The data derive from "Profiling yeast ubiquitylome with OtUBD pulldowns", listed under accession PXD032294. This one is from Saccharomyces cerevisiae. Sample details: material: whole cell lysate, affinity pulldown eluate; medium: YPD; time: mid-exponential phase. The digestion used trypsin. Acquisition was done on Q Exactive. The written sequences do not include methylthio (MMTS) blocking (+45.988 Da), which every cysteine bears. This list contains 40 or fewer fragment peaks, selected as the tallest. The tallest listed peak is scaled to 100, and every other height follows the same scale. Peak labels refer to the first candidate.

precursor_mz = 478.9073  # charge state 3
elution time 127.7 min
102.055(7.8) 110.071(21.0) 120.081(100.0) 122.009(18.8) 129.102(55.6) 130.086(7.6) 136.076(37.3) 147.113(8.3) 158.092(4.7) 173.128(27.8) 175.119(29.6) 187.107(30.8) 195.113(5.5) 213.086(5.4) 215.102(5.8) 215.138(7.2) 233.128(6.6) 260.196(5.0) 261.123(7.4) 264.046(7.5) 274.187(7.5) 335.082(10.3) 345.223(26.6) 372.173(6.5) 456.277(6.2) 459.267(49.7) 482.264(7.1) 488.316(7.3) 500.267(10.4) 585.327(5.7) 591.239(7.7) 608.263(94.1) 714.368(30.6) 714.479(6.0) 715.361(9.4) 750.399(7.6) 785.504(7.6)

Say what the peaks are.
608.263	y5
459.267	y4
187.107	a2
714.368	b6
175.119	y1
345.223	y3
500.267	internal KIEE
335.082	internal CNA
102.055	imm(E)
591.239	y5-NH3
264.046	internal CN
274.187	y2
372.173	internal IEE
456.277	b4
215.102	b2
585.327	b5
158.092	y1-NH3

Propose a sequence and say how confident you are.
#1 DVKIEEICNAVR, 0.99

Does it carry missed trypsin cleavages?
The number of missed sites is 1: after K3.

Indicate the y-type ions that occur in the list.
y1, y2, y3, y4 and y5.

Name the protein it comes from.
RNA-binding protein MRN1 (MRN1, Q08925), residues 441 to 452.

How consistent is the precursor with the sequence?
-0.4 ppm, based on a calculated m/z of 478.9075.